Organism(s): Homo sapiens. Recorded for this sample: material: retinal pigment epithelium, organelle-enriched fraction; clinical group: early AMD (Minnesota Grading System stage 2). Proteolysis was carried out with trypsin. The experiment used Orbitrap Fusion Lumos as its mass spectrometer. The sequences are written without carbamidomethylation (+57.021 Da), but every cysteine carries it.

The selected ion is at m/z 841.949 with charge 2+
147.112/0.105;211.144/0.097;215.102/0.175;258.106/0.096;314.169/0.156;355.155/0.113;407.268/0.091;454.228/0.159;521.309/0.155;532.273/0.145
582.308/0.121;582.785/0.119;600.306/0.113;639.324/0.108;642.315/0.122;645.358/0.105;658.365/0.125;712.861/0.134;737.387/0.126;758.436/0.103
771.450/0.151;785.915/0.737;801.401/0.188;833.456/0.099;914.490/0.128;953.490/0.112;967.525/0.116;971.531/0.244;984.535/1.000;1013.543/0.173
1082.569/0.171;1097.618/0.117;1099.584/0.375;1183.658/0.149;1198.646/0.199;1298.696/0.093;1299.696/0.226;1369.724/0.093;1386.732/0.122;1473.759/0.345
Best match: VDVANSLPELLEQQK
How sure: 99%
Not ruled out: none in contention
Mods: none
Calculated monoisotopic mass: 1681.8887 Da
Explained intensity: 30%
Cleavages seen: 9 of 14
Matched peaks: 147.112 = y1, 215.102 = b2, 314.169 = b3, 532.273 = y4, 582.308 = internal PELLE, 645.358 = y5, 758.436 = y6, 984.535 = y8, 1097.618 = y9, 1298.696 = y11, 1369.724 = y12
Probable co-eluting peptide: IPSSTVQEALHNFLK/2 at m/z 842.45, with 211.144 = b2, 521.309 = y4, 658.365 = y5, 771.450 = y6, 971.531 = y8, 1099.584 = y9, 1299.696 = y11, 1386.732 = y12, 1473.759 = y13